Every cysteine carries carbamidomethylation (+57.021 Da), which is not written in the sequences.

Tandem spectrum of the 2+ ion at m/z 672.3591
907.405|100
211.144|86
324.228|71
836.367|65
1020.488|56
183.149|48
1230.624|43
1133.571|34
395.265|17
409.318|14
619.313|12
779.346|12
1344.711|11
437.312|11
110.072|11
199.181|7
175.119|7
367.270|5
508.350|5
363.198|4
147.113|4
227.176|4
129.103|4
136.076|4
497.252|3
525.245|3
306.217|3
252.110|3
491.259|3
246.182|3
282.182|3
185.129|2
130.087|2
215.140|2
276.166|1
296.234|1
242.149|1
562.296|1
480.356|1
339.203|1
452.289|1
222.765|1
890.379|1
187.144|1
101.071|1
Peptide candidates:
* IPLIAGCGAQSTR	99%
Formula: C56H98N18O18S | Mass error: +0.7 ppm | Bonds covered: 12 of 12 | Species: Verticillium dahliae | Order not fixed by the main ion series: none
Annotated peaks:
mz,ion
175.119,y1
276.166,y2
363.198,y3
491.259,y4
562.296,y5
619.313,y6
779.346,y7
836.367,y8
907.405,y9
1020.488,y10
1133.571,y11
1230.624,y12
211.144,b2
324.228,b3
437.312,b4
508.350,b5
890.379,y9-17
306.217,b3-18
183.149,a2
296.234,a3
409.318,a4
480.356,a5
185.129,int IA
199.181,int LI-28
227.176,int LI
242.149,int IAG
395.265,int PLIA
452.289,int PLIAG
101.071,immonium Q

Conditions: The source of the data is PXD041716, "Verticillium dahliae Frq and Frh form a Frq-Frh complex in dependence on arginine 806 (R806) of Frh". The analysed material came from Verticillium dahliae JR2. Sample conditions: strain: JR2; material: mycelium; medium: simulated xylem medium; time: 2 days; extract: GFP pull-down eluate. The peptides result from digestion with trypsin. The peptides were measured on Q Exactive HF. Note that fragments of known charge are reported as if singly charged.